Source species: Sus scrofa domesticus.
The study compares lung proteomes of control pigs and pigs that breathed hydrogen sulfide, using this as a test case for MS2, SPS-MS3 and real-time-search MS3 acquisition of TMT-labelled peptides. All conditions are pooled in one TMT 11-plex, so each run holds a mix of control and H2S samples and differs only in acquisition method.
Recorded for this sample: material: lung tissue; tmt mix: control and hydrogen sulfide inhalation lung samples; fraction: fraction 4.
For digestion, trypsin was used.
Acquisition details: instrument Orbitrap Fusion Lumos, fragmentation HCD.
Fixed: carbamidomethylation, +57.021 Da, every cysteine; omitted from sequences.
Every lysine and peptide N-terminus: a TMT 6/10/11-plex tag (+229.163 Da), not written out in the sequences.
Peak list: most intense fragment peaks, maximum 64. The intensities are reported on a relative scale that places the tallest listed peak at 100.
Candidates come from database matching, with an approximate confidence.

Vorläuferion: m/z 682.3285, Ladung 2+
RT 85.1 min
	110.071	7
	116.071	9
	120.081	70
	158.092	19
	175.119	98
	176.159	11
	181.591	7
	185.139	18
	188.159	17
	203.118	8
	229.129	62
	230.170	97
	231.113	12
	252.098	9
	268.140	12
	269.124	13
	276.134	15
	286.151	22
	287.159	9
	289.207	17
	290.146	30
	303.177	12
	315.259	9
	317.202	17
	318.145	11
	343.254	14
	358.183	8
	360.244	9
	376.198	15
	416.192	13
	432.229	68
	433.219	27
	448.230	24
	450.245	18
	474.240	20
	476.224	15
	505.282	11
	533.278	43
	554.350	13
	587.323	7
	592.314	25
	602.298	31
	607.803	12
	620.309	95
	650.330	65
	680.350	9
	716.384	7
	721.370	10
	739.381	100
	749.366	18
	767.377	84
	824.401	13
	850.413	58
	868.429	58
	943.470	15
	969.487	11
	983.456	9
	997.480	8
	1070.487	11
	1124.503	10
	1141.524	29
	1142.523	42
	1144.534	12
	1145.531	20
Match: SDTSFM(ox)FQR, 0.99
Monoisotopic mass: 1362.6441 Da | Mass error: -1.2 ppm | Cleavages seen: 8 of 8 | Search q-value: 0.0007 | Observed mass: 1362.642 Da | Residues whose order the peaks leave open: none
Annotation: a5 at 739.381; y1 at 175.119; tag ion at 230.170; b4 at 620.309; b5 at 767.377; immonium F at 120.081; b2 at 432.229; p-CH4SO²⁺ at 650.330; b6-CH4SO at 850.413; y7-CH4SO at 868.429; b3 at 533.278; b4-H2O at 602.298; y3-NH3 at 433.219; a4 at 592.314; y2-NH3 at 286.151; y1-NH3 at 158.092; y3 at 450.245; b5-H2O at 749.366; a1 at 289.207; b1 at 317.202; y6²⁺ at 416.192; y2 at 303.177; a3 at 505.282; y5-CH4SO at 680.350; y8-CH4SO at 983.456; b7-CH4SO at 997.480